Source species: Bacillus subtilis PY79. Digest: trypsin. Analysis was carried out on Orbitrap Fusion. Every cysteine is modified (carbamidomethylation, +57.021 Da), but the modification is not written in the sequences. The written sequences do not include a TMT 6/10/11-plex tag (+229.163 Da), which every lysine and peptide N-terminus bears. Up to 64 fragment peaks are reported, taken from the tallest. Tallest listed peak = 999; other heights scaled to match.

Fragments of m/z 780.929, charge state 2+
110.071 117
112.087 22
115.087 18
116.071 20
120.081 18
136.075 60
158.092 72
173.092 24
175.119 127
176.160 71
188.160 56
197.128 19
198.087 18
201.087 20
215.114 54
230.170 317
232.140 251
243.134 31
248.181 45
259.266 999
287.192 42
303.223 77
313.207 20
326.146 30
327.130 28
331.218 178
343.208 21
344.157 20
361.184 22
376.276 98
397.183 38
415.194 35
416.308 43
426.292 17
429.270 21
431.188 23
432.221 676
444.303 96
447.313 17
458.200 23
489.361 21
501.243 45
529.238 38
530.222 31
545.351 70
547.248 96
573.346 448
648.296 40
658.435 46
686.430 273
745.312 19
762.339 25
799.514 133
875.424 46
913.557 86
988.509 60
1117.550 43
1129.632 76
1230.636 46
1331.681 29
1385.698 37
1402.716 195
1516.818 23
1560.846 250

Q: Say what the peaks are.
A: 175.119 (y1 +R); 232.140 (y2 +G); 361.184 (y3 +E); 432.221 (y4 +A); 547.248 (y5 +D); 648.296 (y6 +T); 762.339 (y7 +N); 875.424 (y8 +L); 988.509 (y9 +I); 1117.550 (y10 +E); 1230.636 (y11 +I); 331.218 (b1 +T); 444.303 (b2 +I); 573.346 (b3 +E); 686.430 (b4 +I); 799.514 (b5 +L); 913.557 (b6 +N); 1129.632 (b8 +TD); 158.092 (y1-NH3); 215.114 (y2-NH3); 344.157 (y3-NH3); 415.194 (y4-NH3); 529.238 (y5-H2O); 530.222 (y5-NH3); 745.312 (y7-NH3); 426.292 (b2-H2O); 303.223 (a1); 416.308 (a2); 545.351 (a3); 658.435 (a4); 1560.846 (prec); 173.092 (int(AE-CO)); 201.087 (int(AE)); 243.134 (int(IE)); 112.087 (imm(R-NH3)); 230.170 (whole tag)

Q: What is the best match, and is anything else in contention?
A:
  TIEILNTDAEGR (prob. 99%)

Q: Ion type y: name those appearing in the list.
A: y1, y2, y3, y4, y5, y6, y7, y8, y9, y10 and y11.

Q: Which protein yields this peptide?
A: Probable cytosol aminopeptidase (pepA, O32106), residues 336 to 347.

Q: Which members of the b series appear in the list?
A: b1, b2, b3, b4, b5, b6 and b8.